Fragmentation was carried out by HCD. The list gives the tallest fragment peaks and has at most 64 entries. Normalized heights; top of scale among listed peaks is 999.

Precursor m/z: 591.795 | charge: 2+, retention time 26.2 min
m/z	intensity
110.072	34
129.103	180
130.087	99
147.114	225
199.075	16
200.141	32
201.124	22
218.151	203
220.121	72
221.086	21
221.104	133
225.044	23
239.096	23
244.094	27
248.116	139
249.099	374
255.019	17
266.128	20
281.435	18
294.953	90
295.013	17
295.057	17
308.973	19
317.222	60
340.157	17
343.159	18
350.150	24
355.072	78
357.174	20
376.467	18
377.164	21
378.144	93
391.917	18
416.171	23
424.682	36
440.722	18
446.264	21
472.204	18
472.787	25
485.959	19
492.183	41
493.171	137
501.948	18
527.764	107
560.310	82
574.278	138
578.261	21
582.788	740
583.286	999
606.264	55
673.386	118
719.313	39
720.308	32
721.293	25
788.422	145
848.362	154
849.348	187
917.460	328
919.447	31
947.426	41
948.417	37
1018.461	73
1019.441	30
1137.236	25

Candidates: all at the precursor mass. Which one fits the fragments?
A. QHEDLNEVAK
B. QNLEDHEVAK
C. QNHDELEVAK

The answer is A, QHEDLNEVAK.

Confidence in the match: 0.99
What each peak is: imm. H = 110.07; y1-H2O = 129.10; y1-NH3 = 130.09; y1 = 147.11; y2-H2O = 200.14; y2-NH3 = 201.12; y2 = 218.15; internal NE = 244.09; b2-H2O = 248.12; b2-NH3 = 249.10; b2 = 266.13; y3 = 317.22; b3-H2O = 377.16; b3-NH3 = 378.14; b7-H2O^2 = 424.68; y4 = 446.26; internal EDLN = 472.20; b4-H2O = 492.18; b4-NH3 = 493.17; y9^2 = 527.76; y5 = 560.31; p-H2O^2 = 582.79; p-NH3^2 = 583.29; b5-NH3 = 606.26; y6 = 673.39; b6-H2O = 719.31; b6-NH3 = 720.31; y7 = 788.42; b7-H2O = 848.36; b7-NH3 = 849.35; y8 = 917.46; b8-H2O = 947.43; b8-NH3 = 948.42; b9-H2O = 1018.46; b9-NH3 = 1019.44